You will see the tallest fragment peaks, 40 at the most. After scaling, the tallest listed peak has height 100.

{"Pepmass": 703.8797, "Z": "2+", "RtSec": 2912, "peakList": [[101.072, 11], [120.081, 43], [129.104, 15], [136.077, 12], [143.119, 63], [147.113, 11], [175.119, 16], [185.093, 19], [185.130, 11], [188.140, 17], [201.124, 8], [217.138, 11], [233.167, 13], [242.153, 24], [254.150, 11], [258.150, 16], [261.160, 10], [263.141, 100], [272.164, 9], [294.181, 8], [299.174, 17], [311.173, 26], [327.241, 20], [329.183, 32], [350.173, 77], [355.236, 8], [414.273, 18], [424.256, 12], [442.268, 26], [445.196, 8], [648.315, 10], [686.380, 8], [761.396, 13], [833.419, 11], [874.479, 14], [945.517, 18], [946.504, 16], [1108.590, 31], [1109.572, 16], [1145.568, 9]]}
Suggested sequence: (cam)-LQYAIISEAWR
How sure: fair, 70%
Competing matches: none
Measured neutral mass: 1405.745 Da
Fragment annotation:
175.119 y1
648.315 y5
761.396 y6
874.479 y7
945.517 y8
1108.590 y9
299.174 b2
143.119 a1
101.072 Q immonium
136.077 Y immonium

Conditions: The biological source of the sample is Homo sapiens. The sample: material: kidney biopsy, formalin-fixed paraffin-embedded; clinical group: focal segmental glomerulosclerosis (children). enzyme=trypsin. Spectra were recorded on Q Exactive HF using HCD fragmentation.